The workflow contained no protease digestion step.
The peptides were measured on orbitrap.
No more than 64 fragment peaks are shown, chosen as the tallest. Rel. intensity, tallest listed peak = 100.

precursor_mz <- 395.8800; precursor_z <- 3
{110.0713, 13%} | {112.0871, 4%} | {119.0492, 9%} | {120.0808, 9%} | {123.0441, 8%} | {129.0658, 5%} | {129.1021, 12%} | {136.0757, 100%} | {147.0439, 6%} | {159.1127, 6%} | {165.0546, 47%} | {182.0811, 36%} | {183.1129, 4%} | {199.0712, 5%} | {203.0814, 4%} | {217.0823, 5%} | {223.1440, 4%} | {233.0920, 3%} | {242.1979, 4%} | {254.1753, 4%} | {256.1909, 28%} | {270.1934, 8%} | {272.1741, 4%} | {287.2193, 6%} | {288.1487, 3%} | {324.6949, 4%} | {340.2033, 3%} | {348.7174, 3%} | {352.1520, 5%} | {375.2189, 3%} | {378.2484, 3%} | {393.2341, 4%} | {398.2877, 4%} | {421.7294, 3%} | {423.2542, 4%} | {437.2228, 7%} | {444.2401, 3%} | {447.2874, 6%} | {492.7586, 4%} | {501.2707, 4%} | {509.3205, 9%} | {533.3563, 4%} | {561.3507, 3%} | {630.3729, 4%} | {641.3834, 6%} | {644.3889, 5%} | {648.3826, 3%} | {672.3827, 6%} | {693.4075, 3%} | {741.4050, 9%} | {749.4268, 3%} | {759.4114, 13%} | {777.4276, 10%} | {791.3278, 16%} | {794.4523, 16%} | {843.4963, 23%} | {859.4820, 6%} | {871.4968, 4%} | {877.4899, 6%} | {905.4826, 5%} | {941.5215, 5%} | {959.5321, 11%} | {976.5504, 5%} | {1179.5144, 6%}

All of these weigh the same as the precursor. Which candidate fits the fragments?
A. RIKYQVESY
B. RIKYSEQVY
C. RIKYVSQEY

RIKYSEQVY, listed as B.

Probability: 99%
Explained peaks: 182.0811 (y1) | 270.1934 (b2) | 398.2877 (b3) | 561.3507 (b4) | 648.3826 (b5) | 324.6949 (b5^2+) | 777.4276 (b6) | 905.4826 (b7) | 272.1741 (b4-H2O^2+) | 630.3729 (b5-H2O) | 759.4114 (b6-H2O) | 444.2401 (b7-H2O^2+) | 242.1979 (a2) | 533.3563 (a4) | 749.4268 (a6) | 877.4899 (a7) | 112.0871 (immonium R-NH3) | 136.0757 (immonium Y)